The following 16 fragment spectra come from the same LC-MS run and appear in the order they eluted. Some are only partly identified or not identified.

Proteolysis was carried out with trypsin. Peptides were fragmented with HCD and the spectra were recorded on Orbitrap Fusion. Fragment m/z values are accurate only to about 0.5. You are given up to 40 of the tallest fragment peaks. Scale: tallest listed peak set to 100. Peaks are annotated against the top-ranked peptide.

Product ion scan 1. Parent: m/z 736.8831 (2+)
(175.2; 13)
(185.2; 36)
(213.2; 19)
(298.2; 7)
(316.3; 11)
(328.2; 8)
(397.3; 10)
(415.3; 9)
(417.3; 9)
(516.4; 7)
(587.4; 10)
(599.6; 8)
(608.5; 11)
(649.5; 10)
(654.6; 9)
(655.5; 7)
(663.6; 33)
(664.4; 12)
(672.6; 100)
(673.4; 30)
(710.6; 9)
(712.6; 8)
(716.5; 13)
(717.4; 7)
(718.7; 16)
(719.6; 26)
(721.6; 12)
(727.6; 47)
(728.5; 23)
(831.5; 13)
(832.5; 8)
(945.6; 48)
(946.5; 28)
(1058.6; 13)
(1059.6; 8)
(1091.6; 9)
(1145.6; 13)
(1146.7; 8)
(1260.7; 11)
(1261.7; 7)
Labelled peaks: 945.6 y8, 727.6 prec-H2O++, 185.2 a2, 946.5 y8 isotope, 213.2 b2, 1145.6 y10, 1058.6 y9, 175.2 y1, 716.5 y6, 831.5 y7, 1260.7 y11, 587.4 y5, 397.3 b4-H2O, 415.3 b4, 417.3 y3, 1059.6 y9 isotope, 328.2 b3, 1146.7 y10 isotope, 832.5 y7 isotope, 1261.7 y11 isotope, 717.4 y6 isotope, 516.4 y4
Potential peptides:
#1 VLDSINDEAVIER, firm, 99%
Formula: C62H105N17O24 | Cleavages seen: 10 of 12

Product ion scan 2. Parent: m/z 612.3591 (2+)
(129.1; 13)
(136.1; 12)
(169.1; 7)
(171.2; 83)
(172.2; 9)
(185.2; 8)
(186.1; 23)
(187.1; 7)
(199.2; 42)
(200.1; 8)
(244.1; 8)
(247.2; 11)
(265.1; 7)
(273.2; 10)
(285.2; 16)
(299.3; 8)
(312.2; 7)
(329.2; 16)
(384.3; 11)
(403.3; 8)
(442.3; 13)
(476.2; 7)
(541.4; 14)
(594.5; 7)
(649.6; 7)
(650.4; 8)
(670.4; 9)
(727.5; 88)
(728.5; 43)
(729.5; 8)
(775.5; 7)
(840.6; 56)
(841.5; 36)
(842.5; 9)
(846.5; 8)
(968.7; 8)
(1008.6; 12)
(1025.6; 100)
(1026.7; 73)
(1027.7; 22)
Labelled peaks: 1025.6 y10, 727.5 y7, 171.2 a2, 1026.7 y10 isotope, 840.6 y8, 728.5 y7 isotope, 199.2 b2, 841.5 y8 isotope, 329.2 y3, 541.4 y5, 442.3 y4, 1008.6 y10-NH3, 384.3 b4, 670.4 y6, 968.7 y9, 312.2 y3-NH3
Potential peptides:
#1 VVGQLGQ[Deamidated]VLGPR, good, 90%
Formula: C54H94N16O16 | Cleavages seen: 8 of 11

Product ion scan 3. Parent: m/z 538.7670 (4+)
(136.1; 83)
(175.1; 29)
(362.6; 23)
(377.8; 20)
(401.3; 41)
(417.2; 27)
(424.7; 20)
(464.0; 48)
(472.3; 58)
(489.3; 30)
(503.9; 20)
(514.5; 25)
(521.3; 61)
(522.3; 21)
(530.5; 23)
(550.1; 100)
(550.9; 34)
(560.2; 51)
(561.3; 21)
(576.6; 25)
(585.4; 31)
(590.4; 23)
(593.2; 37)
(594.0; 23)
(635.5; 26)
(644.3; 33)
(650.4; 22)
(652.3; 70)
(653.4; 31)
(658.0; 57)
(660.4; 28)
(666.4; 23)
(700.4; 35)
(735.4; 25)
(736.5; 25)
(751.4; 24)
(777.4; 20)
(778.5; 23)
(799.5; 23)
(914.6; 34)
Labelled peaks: 550.1 y10++, 652.3 b6, 521.3 y9++ or b5-H2O, 464.0 y8++, 401.3 y3, 593.2 y11++, 653.4 b6 isotope, 175.1 y1, 736.5 y6-H2O, 514.5 y4, 751.4 b7, 377.8 y6++
Potential peptides:
#1 WGHSAIVNTSGN[+0.9840]GDCHIILR as its M+1 isotope, good, 90%

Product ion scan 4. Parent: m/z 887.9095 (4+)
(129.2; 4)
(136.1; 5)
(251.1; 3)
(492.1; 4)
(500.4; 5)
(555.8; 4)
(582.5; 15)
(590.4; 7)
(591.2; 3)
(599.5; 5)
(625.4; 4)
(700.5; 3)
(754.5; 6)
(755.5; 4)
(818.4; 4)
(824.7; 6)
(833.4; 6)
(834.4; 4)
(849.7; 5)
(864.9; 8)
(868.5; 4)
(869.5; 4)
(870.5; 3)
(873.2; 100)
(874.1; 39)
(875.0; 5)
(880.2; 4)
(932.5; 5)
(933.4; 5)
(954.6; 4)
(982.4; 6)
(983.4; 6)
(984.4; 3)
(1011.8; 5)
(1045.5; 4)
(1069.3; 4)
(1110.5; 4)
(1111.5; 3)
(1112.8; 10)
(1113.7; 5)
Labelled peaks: 873.2 y14++, 582.5 y14+++, 1112.8 y19++, 824.7 y13++, 833.4 y6, 754.5 b6, 982.4 b8, 136.1 imm Y, 599.5 b10++, 932.5 y7, 555.8 b9++, 1110.5 b9, 868.5 b7, 1069.3 y18++, 1045.5 y8, 625.4 b5, 1111.5 b9 isotope
Potential peptides:
#1 LFNHLENNQSQSN[Deamidated]GGYPPYNVELVDENHYR, tentative, 50%
#2 LFNHLENNQSQSNGGYPPYN[Deamidated]VELVDENHYR, speculative, 25%
#3 LFNHLENNQSQSNGGYPPYNVELVDEN[Deamidated]HYR, speculative, 10%
Localization is not certain.

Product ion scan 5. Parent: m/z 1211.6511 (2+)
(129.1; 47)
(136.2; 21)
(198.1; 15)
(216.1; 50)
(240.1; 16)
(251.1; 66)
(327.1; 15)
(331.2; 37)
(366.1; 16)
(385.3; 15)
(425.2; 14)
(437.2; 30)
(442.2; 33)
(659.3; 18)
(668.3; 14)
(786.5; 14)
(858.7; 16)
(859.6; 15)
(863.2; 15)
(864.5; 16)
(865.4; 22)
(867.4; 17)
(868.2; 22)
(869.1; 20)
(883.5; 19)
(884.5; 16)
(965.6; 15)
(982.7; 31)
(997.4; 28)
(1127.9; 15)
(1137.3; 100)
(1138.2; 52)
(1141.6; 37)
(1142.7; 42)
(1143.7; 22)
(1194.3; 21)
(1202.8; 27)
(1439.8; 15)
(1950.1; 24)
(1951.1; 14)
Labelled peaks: 1141.6 y11, 442.2 y4, 982.7 b9, 868.2 y17-H2O++, 865.4 b8-H2O, 883.5 b8, 240.1 b2-H2O, 1439.8 y14, 327.1 b3-H2O, 965.6 b9-NH3, 425.2 y4-NH3, 786.5 y8
Potential peptides:
#1 EQSKPVTIVGLQPEEGSSIPGIR as its M+1 isotope, tentative, 60%

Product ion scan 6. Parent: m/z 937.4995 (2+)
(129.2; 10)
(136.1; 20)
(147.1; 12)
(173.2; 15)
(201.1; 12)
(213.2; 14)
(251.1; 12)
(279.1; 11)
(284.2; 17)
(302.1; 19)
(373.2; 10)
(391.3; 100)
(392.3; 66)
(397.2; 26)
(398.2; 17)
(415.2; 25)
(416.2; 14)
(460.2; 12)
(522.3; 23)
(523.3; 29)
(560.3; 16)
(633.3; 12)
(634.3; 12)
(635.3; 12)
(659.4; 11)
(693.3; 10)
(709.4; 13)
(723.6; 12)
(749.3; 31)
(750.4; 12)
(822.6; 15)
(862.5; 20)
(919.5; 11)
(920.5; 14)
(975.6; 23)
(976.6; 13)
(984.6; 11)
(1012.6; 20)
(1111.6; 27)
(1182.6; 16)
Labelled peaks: 749.3 y8, 975.6 y10, 862.5 y9, 1012.6 b10, 284.2 b3, 560.3 y6-NH3, 822.6 y17-H2O++, 213.2 b2, 976.6 y10 isotope, 634.3 y7, 147.1 y1, 750.4 y8 isotope, 984.6 a10, 129.2 y1-H2O
Potential peptides:
#1 LVAQSDVSVLIN[Deamidated]GQSGTGK, fair, 80%

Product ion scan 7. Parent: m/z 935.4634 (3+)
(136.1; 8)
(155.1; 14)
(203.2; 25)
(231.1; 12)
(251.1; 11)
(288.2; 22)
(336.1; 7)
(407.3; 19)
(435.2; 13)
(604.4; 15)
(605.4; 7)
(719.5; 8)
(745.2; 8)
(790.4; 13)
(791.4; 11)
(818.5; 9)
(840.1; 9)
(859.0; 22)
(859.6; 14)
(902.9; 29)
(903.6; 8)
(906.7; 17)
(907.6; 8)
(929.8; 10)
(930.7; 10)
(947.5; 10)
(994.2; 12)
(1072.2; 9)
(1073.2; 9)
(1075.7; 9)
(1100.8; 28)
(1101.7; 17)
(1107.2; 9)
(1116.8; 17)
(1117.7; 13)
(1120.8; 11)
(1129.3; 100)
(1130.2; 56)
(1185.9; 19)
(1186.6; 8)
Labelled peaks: 1129.3 y21++, 1100.8 y20++, 203.2 a2, 288.2 b3, 859.0 y24+++, 1185.9 y22++, 407.3 a4, 906.7 y16++, 604.4 y5, 435.2 b4, 231.1 b2, 994.2 b19++, 947.5 y8, 1072.2 y19++, 818.5 y7, 840.1 y23+++, 1075.7 y9, 719.5 y6
Potential peptides:
#1 VMGFIGGTS[Formyl]DRPAPISDKEVDAIMNR, speculative, 20%
#2 VMGFIGGT[Formyl]SDRPAPISDKEVDAIMNR, speculative, 15%
Localization is not certain.

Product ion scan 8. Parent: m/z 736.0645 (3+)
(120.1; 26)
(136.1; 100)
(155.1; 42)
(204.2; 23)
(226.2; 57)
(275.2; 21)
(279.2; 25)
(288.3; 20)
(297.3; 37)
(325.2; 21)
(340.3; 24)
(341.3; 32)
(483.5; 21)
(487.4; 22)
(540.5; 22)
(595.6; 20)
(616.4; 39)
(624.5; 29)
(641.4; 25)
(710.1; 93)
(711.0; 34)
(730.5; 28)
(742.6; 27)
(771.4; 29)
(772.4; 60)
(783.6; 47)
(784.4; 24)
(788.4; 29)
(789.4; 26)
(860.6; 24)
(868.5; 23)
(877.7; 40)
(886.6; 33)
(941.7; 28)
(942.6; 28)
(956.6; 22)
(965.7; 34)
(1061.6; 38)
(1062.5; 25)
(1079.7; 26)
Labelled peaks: 710.1 y15++, 783.6 y16++, 965.7 y9, 788.4 b7, 771.4 b7-NH3, 624.5 y6, 1079.7 y11, 120.1 imm F, 641.4 b6, 860.6 b17++, 204.2 y2, 487.4 y5, 540.5 y11++, 275.2 y3, 483.5 y9++
Potential peptides:
#1 KLNS[Formyl]AVFPGGQGGPLMHVIAGK, speculative, 20%
#2 [Formyl]-KLNSAVFPGGQGGPLMHVIAGK, speculative, 15%
Localization is not certain.

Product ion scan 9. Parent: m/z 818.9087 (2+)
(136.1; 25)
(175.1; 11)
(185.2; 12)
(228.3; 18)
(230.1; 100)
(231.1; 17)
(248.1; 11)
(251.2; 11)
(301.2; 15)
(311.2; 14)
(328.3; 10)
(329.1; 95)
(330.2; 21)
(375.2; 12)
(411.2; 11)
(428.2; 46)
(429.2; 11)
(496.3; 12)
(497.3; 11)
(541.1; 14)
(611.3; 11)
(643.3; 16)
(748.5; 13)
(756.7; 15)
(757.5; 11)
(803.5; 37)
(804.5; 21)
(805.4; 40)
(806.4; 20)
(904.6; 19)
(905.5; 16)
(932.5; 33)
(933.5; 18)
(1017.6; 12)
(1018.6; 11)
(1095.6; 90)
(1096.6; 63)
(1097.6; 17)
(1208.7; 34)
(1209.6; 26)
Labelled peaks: 1095.6 y9, 1096.6 y9 isotope, 803.5 y7, 1208.7 y10, 932.5 y8, 1209.6 y10 isotope, 136.1 imm Y, 330.2 b3, 804.5 y7 isotope, 933.5 y8 isotope, 231.1 b2, 375.2 y3, 411.2 b4-H2O, 175.1 y1, 429.2 b4
Potential peptides:
#1 DN[Deamidated]VVIYEGELESLR, speculative, 15%
#2 DNVVIYEGELESLR as its M+1 isotope, speculative, 10%

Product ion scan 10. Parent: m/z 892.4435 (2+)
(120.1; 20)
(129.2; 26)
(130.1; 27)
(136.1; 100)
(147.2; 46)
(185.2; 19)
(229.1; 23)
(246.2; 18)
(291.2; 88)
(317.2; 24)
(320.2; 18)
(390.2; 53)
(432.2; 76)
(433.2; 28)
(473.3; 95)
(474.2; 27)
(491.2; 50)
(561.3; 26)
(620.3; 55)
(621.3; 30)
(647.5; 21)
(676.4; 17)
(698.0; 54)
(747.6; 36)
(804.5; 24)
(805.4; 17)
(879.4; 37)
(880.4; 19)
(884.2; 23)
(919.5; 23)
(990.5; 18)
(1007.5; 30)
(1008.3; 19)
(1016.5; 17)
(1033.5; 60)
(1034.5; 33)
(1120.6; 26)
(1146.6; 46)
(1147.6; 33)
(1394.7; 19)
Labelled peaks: 136.1 imm Y, 473.3 b4-H2O, 291.2 b2, 432.2 y4, 1033.5 y9, 620.3 b5-H2O, 698.0 y12++, 390.2 b3, 491.2 b4, 147.2 y1, 1146.6 y10, 747.6 y13++, 1034.5 y9 isotope, 1147.6 y10 isotope, 621.3 b5-H2O isotope, 433.2 y4 isotope, 474.2 b4-H2O isotope, 130.1 y1-NH3, 561.3 y5, 129.2 y1-H2O, 317.2 y3, 804.5 y7, 229.1 y2-NH3, 919.5 y8, 647.5 y11++, 120.1 imm F, 1394.7 y12, 246.2 y2, 676.4 y6, 1016.5 y9-NH3
Potential peptides:
#1 [Formyl]-VYVTFLNDKDEDAVK, good, 90%
Formula: C80H122N18O28 | Cleavages seen: 13 of 14

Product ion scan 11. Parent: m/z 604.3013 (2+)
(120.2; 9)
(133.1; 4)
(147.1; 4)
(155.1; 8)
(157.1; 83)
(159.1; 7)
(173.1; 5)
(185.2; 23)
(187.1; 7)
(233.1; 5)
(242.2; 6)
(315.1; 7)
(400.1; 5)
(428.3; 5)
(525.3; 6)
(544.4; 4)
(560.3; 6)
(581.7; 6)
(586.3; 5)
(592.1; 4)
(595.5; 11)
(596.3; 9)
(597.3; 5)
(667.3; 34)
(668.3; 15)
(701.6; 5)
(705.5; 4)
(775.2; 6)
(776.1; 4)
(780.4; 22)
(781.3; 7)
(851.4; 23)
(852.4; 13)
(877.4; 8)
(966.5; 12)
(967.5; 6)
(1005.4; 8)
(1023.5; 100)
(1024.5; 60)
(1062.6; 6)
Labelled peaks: 1023.5 y12, 157.1 a2, 1024.5 y12 isotope, 667.3 y8, 851.4 y10, 185.2 b2, 780.4 y9, 668.3 y8 isotope, 852.4 y10 isotope, 966.5 y11, 595.5 prec-H2O++, 596.3 y7, 1005.4 y12-H2O, 781.3 y9 isotope, 967.5 y11 isotope, 525.3 y6, 242.2 b3, 428.3 b5, 147.1 y2
Potential peptides:
#1 AIGDAIAAGLGEGA plus a sodium ion in place of a proton (+21.982 Da), site not determined, good, 90%

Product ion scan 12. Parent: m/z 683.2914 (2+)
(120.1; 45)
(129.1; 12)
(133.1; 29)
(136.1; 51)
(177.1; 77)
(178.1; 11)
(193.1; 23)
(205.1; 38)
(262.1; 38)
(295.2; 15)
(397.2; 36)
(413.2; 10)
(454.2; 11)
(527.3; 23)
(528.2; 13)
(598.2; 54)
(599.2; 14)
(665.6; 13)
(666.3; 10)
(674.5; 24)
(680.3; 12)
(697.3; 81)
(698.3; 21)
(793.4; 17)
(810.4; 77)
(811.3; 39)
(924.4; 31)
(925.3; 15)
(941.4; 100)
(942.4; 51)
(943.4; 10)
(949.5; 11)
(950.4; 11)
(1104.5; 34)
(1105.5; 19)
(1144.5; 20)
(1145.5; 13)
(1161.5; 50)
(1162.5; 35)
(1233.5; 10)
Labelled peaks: 941.4 y8, 697.3 y6, 810.4 y7, 177.1 a2, 598.2 y5, 942.4 y8 isotope, 136.1 imm Y, 1161.5 y10, 120.1 imm F, 811.3 y7 isotope, 262.1 y2 or b3, 205.1 b2, 397.2 a4, 1162.5 y10 isotope, 1104.5 y9, 924.4 y8-NH3, 133.1 y1, 674.5 prec-H2O++, 527.3 y4, 698.3 y6 isotope, 1144.5 y10-NH3, 1105.5 y9 isotope, 793.4 y7-NH3, 925.3 y8-NH3 isotope, 599.2 y5 isotope, 1145.5 y10-NH3 isotope, 680.3 y6-NH3, 413.2 y3, 1233.5 b11
Potential peptides:
#1 GFGYMLVANEEN and a sodium ion in place of a proton (+21.982 Da), position not fixed by the fragments, good, 90%

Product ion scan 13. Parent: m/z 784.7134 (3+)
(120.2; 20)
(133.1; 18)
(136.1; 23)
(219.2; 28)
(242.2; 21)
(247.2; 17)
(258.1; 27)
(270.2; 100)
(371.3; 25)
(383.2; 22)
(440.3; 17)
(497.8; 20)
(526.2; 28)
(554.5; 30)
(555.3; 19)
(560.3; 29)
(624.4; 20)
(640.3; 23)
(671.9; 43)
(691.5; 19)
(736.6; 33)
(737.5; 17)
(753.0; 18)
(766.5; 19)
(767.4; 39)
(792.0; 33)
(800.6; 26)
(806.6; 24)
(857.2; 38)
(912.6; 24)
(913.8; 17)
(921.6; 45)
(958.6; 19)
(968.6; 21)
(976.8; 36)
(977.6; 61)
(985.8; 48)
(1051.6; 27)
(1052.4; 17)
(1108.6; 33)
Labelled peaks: 270.2 b2, 985.8 y18++, 921.6 y17++, 671.9 y13++, 857.2 y16++, 736.6 y14++, 1108.6 y11, 554.5 y11++, 526.2 y10++, 1051.6 y10, 800.6 y15++, 912.6 y17-H2O++, 640.3 b5, 383.2 b3, 242.2 a2, 120.2 imm F, 497.8 y9++
Potential peptides:
#1 [Formyl]-QLLQELQESFGGPTGEHNSPR, good, 85%
Formula: C100H154N30O36 | Cleavages seen: 10 of 20

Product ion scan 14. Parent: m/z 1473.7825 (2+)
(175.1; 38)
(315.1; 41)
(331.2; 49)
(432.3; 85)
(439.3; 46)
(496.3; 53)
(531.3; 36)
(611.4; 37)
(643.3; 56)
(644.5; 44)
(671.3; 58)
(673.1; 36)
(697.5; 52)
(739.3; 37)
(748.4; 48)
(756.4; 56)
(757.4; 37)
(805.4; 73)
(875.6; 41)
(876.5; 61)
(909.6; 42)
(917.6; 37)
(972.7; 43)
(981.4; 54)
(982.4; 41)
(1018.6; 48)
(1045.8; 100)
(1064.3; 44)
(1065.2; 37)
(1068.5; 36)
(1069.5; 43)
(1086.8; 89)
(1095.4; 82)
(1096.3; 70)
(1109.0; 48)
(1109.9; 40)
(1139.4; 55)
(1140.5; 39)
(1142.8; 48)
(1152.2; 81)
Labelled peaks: 432.3 y4, 1139.4 b11, 697.5 b6, 331.2 y3, 644.5 y6, 315.1 b3, 1140.5 b11 isotope, 531.3 y5, 1068.5 b10
Potential peptides:
#1 NAERPEGQGEAPALSGDAPLEVLLVTLAK as its M+1 isotope, fair, 80%

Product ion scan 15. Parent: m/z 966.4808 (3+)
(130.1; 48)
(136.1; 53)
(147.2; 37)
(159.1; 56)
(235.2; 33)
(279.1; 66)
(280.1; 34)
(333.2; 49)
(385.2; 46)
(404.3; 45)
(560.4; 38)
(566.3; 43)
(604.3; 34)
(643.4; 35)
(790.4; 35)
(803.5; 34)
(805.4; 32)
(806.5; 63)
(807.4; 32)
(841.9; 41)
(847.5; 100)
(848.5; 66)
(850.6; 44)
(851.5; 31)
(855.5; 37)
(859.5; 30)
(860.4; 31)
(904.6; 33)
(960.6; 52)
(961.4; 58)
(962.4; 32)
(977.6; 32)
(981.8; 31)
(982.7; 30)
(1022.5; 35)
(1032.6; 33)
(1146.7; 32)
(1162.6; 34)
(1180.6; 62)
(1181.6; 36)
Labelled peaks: none
Potential peptides: no peptide assigned

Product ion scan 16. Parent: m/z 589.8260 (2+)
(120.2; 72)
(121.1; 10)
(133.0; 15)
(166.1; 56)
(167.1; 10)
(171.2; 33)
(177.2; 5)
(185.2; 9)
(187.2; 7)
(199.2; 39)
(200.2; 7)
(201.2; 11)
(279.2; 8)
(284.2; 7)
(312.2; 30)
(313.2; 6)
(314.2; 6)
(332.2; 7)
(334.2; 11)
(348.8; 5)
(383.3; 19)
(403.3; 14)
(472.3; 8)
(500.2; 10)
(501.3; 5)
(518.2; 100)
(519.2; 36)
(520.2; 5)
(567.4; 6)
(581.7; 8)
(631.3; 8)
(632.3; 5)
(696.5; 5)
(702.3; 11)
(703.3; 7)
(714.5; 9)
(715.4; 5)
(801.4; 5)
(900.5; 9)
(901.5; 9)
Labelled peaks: 120.2 imm F, 166.1 y1, 199.2 b2, 171.2 a2, 312.2 b3, 383.3 b4, 900.5 b9, 714.5 b7, 279.2 y2, 284.2 a3, 567.4 b6, 696.5 b7-H2O, 715.4 b7 isotope
Potential peptides:
#1 VVIAPSFADIF, firm, 99%
Formula: C58H87N11O15 | Cleavages seen: 7 of 10